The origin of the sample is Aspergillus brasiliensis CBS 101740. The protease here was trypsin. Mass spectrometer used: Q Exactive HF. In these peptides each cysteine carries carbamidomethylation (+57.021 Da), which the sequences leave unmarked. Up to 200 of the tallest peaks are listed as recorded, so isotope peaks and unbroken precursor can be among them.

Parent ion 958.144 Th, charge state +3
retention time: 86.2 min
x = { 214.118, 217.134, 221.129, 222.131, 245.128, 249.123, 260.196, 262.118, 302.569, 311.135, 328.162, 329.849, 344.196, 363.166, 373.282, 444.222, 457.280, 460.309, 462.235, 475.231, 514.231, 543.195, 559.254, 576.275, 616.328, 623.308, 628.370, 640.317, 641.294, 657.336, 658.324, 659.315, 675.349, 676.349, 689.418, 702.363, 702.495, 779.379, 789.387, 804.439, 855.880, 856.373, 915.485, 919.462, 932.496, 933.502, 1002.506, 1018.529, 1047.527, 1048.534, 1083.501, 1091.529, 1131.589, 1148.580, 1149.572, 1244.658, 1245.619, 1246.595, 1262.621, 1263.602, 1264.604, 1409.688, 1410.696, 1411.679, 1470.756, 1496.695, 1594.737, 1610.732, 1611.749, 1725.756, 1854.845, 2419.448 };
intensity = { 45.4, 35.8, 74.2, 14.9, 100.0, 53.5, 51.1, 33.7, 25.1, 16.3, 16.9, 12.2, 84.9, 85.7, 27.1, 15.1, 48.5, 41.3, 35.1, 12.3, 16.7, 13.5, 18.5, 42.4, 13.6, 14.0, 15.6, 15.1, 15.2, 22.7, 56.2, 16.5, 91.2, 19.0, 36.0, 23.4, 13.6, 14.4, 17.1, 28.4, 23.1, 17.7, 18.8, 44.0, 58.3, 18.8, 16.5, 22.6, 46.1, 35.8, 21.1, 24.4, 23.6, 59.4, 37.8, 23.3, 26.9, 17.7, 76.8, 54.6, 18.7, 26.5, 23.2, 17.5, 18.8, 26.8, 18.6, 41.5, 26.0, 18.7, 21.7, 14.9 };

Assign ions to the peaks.
214.118 = int(NV), 217.134 = int(PF-CO), 221.129 = a2, 222.131 = a2 M+1, 245.128 = int(PF), 249.123 = b2, 260.196 = y2, 262.118 = int(FN), 328.162 = int(NVN), 344.196 = int(VPF), 363.166 = b3, 373.282 = y3, 444.222 = b4-H2O, 457.280 = int(PFVL), 460.309 = y4, 462.235 = b4, 475.231 = int(FNVN), 559.254 = b5-NH3, 576.275 = b5, 623.308 = y11-NH3++, 657.336 = b6-H2O, 658.324 = b6-NH3, 675.349 = b6, 676.349 = b6 M+1, 689.418 = y6, 702.363 = int(PFVLMN), 804.439 = y7, 915.485 = y8-NH3, 919.462 = b8, 932.496 = y8, 933.502 = y8 M+1, 1018.529 = b9, 1047.527 = y9, 1048.534 = y9 M+1, 1148.580 = y10, 1244.658 = b11-H2O, 1245.619 = b11-NH3, 1262.621 = y11, 1409.688 = y12, 1410.696 = y12 M+1, 1496.695 = y13, 1610.732 = y14, 1611.749 = y14 M+1

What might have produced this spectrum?
TFNVNVPFVLMNSFNTDQDTQSIIK (0.99)

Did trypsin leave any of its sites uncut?
Count: 0.

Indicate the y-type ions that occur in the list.
y2, y3, y4, y6, y7, y8, y9, y10, y11, y12, y13 and y14.

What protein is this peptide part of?
UTP--glucose-1-phosphate uridylyltransferase (ASPBRDRAFT_59659, A0A1L9U4G0), residues 167 to 191.